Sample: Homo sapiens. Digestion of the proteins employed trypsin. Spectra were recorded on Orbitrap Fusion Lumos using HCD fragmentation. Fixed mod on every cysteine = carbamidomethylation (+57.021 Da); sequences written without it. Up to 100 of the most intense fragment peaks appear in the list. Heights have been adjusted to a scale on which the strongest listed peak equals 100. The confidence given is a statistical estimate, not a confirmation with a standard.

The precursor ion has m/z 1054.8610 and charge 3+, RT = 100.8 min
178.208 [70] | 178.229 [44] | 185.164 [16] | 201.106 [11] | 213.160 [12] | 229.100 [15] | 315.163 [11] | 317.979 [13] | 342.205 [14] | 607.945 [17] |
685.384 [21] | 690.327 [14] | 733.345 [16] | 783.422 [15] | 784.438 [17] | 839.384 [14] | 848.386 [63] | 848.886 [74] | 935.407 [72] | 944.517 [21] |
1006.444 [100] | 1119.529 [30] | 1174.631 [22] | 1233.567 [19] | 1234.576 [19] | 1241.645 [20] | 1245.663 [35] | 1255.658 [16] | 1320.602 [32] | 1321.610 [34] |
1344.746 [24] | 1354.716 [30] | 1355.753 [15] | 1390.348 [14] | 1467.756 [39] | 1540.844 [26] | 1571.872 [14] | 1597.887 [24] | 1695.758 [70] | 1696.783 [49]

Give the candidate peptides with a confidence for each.
VLELDNVK[GG]SEIIPMFSNLASDEQDSVR (0.99)

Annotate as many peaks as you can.
a2 at 185.164 | int PM-CO at 201.106 | b2 at 213.160 | int PM at 229.100 | b3 at 342.205 | int PMFSNL at 690.327 | y6 at 733.345 | b7 at 783.422 | y15-H2O++ at 839.384 | y7 at 848.386 | y8 at 935.407 | y9 at 1006.444 | y10 at 1119.529 | y11 at 1233.567 | y11 13C at 1234.576 | b10 at 1241.645 | y12 at 1320.602 | y12 13C at 1321.610 | b11 at 1354.716 | y15 at 1695.758

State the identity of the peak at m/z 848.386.
m/z 848.386, ion y7, the last 7 residues (DEQDSVR), charge 1+.

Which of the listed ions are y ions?
y6, y7, y8, y9, y10, y11, y12 and y15.

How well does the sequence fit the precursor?
The m/z calculates to 1054.8590, so the error is +1.9 ppm.

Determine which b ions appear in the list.
b2, b3, b7, b10 and b11.